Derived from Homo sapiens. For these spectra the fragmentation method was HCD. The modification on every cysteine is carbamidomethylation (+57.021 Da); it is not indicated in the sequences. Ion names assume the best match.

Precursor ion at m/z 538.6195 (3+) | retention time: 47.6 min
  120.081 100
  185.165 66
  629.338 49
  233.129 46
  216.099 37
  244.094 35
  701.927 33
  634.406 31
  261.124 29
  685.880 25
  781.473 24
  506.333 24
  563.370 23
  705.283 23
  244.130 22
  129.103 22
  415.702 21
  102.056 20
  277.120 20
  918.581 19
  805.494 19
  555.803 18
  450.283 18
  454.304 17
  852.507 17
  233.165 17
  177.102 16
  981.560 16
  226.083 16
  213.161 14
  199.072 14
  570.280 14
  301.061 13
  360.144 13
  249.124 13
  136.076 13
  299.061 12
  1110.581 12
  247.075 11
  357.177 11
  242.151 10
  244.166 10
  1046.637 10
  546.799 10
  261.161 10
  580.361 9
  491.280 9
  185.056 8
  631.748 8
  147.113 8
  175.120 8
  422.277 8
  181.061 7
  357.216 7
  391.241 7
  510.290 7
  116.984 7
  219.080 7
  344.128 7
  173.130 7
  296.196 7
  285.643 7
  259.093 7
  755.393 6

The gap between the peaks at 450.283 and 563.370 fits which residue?
Here the gap is 113.087, a match for leucine or isoleucine (L/I) with its residue mass of 113.084.

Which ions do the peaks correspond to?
{"E immonium": 102.056, "F immonium": 120.081, "y1-H2O": 129.103, "y1": 147.113, "a2": 216.099, "b2-H2O": 226.083, "internal LF-CO": 233.165, "b2": 244.094, "internal FE-CO": 249.124, "internal EE": 259.093, "internal LF": 261.161, "internal FE": 277.120, "b3": 357.177, "y6++": 391.241, "y3": 450.283, "y8++": 491.280, "y9-H2O++": 546.799, "y9++": 555.803, "y4": 563.370, "y10++": 629.338, "y5": 634.406, "y11++": 685.880, "y6": 781.473, "y7": 852.507, "y8": 981.560}

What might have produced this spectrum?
{"NELFEEAFAIFRK": 0.99}

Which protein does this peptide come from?
Clathrin heavy chain 1 (CLTC, Q00610), residues 1062 to 1074.

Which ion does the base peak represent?
mz=120.081; ion=F immonium; description=the immonium ion of phenylalanine